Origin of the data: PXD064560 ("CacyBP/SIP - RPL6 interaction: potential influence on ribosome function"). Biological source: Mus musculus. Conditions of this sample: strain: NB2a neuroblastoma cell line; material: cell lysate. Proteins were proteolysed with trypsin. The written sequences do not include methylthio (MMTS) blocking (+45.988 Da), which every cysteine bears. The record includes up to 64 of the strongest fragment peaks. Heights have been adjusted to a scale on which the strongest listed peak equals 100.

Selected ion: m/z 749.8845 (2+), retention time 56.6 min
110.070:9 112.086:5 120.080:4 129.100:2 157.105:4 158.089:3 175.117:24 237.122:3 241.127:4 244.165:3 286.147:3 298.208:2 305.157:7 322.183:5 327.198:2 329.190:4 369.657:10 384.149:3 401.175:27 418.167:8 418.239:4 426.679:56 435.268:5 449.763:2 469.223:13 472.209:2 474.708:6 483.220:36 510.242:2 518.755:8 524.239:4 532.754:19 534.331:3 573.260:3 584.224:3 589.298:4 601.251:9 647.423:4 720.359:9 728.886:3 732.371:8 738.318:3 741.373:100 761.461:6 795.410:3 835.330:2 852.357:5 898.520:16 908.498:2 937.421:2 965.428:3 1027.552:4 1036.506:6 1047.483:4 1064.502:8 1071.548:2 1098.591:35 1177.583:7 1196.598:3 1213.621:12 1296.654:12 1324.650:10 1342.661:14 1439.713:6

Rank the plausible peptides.
REDAEHNLVLFR
Confidence in the match: confident

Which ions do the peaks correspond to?
175.117 is y1, 322.183 is y2, 435.268 is y3, 534.331 is y4, 647.423 is y5, 761.461 is y6, 898.520 is y7, 449.763 is y7²⁺, 1027.552 is y8, 1098.591 is y9, 1213.621 is y10, 1342.661 is y11, 286.147 is b2, 401.175 is b3, 472.209 is b4, 601.251 is b5, 738.318 is b6, 369.657 is b6²⁺, 852.357 is b7, 426.679 is b7²⁺, 965.428 is b8, 483.220 is b8²⁺, 1064.502 is b9, 532.754 is b9²⁺, 1177.583 is b10, 589.298 is b10²⁺, 1324.650 is b11, 157.105 is y1-H2O, 158.089 is y1-NH3, 305.157 is y2-NH3, 418.239 is y3-NH3, 1196.598 is y10-NH3, 384.149 is b3-NH3, 584.224 is b5-NH3, 835.330 is b7-NH3, 418.167 is b7-NH3²⁺, 474.708 is b8-NH3²⁺, 1047.483 is b9-NH3, 524.239 is b9-NH3²⁺, 573.260 is a5, 1036.506 is a9, 1296.654 is a11, 741.373 is parent-NH3²⁺, 327.198 is int. NLV, 110.070 is imm H, 112.086 is imm R-NH3, 120.080 is imm F